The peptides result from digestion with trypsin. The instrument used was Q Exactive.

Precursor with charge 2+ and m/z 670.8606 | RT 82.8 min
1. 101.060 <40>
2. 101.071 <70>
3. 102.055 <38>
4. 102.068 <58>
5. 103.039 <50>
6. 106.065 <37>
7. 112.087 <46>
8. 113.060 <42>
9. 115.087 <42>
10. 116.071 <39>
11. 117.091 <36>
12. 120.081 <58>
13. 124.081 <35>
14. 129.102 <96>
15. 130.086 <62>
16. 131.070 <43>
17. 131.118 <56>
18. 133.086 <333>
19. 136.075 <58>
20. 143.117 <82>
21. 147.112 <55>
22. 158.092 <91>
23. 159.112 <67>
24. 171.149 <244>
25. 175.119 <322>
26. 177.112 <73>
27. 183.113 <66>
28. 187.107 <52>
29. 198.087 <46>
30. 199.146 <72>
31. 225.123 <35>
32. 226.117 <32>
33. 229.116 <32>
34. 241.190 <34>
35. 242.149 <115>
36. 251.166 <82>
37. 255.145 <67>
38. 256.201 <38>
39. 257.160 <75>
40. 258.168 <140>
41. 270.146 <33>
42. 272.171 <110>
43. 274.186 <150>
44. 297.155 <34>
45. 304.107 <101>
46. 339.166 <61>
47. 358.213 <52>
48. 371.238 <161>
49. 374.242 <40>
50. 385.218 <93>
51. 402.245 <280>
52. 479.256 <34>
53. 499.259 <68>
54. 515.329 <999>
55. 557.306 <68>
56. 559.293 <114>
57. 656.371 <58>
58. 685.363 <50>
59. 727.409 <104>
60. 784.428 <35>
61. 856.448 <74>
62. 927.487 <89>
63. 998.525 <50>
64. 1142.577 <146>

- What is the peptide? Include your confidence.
  VVGSAAEAVADVPR 99%

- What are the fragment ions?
  - y1, 175.119
- a2, 171.149
- y3, 371.238
- y12, 1142.577
- AVA internal, 242.149
- y2, 272.171
- y7, 727.409
- y1-NH3, 158.092
- y9, 927.487
- y8, 856.448
- b2, 199.146
- y5, 557.306
- y2-NH3, 255.145
- y6, 656.371
- y10, 998.525
- immonium R-NH3, 112.087
- immonium E, 102.055